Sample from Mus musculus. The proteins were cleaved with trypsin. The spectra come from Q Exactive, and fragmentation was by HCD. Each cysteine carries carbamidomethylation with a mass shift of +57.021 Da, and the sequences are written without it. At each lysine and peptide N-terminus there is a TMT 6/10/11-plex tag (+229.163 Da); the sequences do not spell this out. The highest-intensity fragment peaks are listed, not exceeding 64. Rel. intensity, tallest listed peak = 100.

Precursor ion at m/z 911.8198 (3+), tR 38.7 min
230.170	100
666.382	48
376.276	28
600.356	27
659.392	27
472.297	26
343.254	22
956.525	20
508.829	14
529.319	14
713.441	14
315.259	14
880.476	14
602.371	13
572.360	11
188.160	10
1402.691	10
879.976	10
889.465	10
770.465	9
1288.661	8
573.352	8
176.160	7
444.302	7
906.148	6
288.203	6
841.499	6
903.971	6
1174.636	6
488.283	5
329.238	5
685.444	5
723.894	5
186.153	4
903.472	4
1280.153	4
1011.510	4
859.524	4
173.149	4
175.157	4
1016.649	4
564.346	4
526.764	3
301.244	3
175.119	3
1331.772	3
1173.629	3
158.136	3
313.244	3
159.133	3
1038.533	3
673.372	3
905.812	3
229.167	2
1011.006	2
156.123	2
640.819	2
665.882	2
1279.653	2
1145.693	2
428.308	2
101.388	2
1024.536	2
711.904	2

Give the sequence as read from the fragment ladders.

The precursor at m/z 911.8198, charge 3+, has a neutral mass of 2732.438 Da.

The y-ion series, read from the C-terminus, with a start of 19.018 (water plus a proton):
y1 376.276: +357.258 = K(+229.16)
y3 602.371: +226.095 = possibly E + P
y4 659.392: +57.021 = G
y5 1016.649: +357.257 = K(+229.16)
y6 1145.693: +129.044 = E
Last y -> MH+ (whole peptide): 1587.75 = an unread stretch

The b ladder begins at 1.007 (a proton) and is read from the N-terminus:
b1 343.254: +342.247 = L/I with the terminal +229.16
b2 472.297: +129.043 = E
b3 529.319: +57.022 = G
b4 600.356: +71.037 = A
b5 713.441: +113.085 = L/I
b6 770.465: +57.024 = G
b7 841.499: +71.034 = A
b8 956.525: +115.026 = D
b 1402.691: +446.166 = an unread stretch

b 1402.691 plus y 1145.693 differs from the neutral mass plus two protons by 186.07 = possibly W, or A + D, or E + G

Reading, N- to C-terminus: LEGALGAD{446.166}{186.07}EKG{226.095}K (unresolved stretches are given as masses). L = Leu or Ile.

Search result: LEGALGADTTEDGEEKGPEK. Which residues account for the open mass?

446.166 Da is TTED, whose residues add up to 446.165.
186.07 Da is GE, whose residues add up to 186.064.
226.095 Da is PE, whose residues add up to 226.095.
Calculated mass 2732.432 Da; observed 2732.438 Da.

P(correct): 0.99
Fragment matches:
230.170  whole tag
315.259  a(1)+
343.254  b(1)+
376.276  y(1)+
444.302  a(2)+
472.297  b(2)+
508.829  y(5)++
529.319  b(3)+
564.346  y(6)-H2O++
572.360  a(4)+
573.352  y(6)++
600.356  b(4)+
602.371  y(3)+
659.392  y(4)+
666.382  y(8)++
673.372  internal GEEK
685.444  a(5)+
713.441  b(5)+
723.894  y(9)++
770.465  b(6)+
841.499  b(7)+
889.465  y(12)++
905.812  parent-H2O+++
906.148  parent-NH3+++
956.525  b(8)+
1011.006  y(15)++
1011.510  y(15)++ isotope
1016.649  y(5)+
1145.693  y(6)+
1402.691  b(12)+